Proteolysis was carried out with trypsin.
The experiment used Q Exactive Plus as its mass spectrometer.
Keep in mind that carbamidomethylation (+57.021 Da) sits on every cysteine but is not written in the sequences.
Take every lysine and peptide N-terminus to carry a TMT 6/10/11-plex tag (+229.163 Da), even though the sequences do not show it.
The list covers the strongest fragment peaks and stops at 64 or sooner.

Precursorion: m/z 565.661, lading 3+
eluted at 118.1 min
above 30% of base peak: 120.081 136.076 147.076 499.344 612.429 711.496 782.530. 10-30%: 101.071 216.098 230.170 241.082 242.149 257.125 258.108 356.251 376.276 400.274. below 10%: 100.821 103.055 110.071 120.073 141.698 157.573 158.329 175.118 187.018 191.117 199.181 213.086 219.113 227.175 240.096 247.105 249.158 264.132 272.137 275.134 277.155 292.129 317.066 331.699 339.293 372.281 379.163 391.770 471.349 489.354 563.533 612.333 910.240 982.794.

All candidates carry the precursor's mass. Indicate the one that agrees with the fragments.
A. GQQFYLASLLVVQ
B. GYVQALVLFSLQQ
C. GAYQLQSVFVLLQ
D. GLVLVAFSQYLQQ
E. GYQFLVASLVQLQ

Final answer: D, GLVLVAFSQYLQQ.

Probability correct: 0.99
Fragment annotation: 101.071 = Imm-Q | 120.081 = Imm-F | 136.076 = Imm-Y | 147.076 = y1 | 191.117 = internal AF-CO | 216.098 = internal SQ | 219.113 = internal AF | 230.170 = whole tag | 242.149 = internal LQ | 249.158 = internal YL-CO | 257.125 = y2-H2O | 258.108 = y2-NH3 | 264.132 = internal QY-CO | 275.134 = y2 | 277.155 = internal YL | 292.129 = internal QY | 372.281 = a2 | 379.163 = internal SQY | 400.274 = b2 | 471.349 = a3 | 499.344 = b3 | 612.429 = b4 | 711.496 = b5 | 782.530 = b6